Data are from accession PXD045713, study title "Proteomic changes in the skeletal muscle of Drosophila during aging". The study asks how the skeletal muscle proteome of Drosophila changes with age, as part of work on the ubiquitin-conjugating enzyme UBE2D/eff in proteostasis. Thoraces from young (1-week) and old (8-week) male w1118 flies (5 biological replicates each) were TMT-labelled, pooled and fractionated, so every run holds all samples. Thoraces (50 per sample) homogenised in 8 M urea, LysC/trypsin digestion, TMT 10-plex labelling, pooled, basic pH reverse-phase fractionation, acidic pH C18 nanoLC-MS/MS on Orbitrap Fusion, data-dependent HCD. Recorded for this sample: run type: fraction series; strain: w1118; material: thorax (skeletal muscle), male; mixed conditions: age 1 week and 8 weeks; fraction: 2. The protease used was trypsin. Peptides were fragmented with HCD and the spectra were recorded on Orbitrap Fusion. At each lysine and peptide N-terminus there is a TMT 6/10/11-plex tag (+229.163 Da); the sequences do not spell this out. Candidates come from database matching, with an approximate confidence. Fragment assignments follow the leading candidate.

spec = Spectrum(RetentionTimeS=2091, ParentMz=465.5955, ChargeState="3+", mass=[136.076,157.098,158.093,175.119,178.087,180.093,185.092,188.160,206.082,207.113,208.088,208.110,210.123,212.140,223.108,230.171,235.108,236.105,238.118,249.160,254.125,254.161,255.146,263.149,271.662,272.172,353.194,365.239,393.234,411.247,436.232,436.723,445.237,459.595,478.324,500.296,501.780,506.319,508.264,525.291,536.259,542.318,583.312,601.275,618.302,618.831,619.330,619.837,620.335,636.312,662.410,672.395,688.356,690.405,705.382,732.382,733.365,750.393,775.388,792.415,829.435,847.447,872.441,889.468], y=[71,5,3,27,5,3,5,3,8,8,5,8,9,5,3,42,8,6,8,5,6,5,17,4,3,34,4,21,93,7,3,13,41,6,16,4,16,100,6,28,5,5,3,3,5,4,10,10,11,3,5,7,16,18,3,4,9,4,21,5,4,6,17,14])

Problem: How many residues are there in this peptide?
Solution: It contains 9 residues.

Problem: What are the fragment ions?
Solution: 136.076 Y immonium, 157.098 int. PS-CO, 158.093 y1-NH3, 175.119 y1, 185.092 int. PS, 230.171 whole tag, 254.161 y2-H2O, 255.146 y2-NH3, 263.149 y4-NH3 2+, 271.662 y4 2+, 272.172 y2, 353.194 y5 2+, 365.239 a1, 393.234 b1, 411.247 y3-NH3, 436.232 y7-H2O 2+, 436.723 y7-NH3 2+, 445.237 y7 2+, 459.595 p-H2O 3+, 478.324 a2, 501.780 y8 2+, 506.319 b2, 525.291 y4-NH3, 542.318 y4, 618.302 int. PSYNR, 662.410 a4, 672.395 b4-H2O, 688.356 y5-NH3, 690.405 b4, 705.382 y5, 775.388 y6-NH3, 792.415 y6, 872.441 y7-NH3, 889.468 y7

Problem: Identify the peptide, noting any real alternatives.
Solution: YLPSYNRPR (confidence 99%)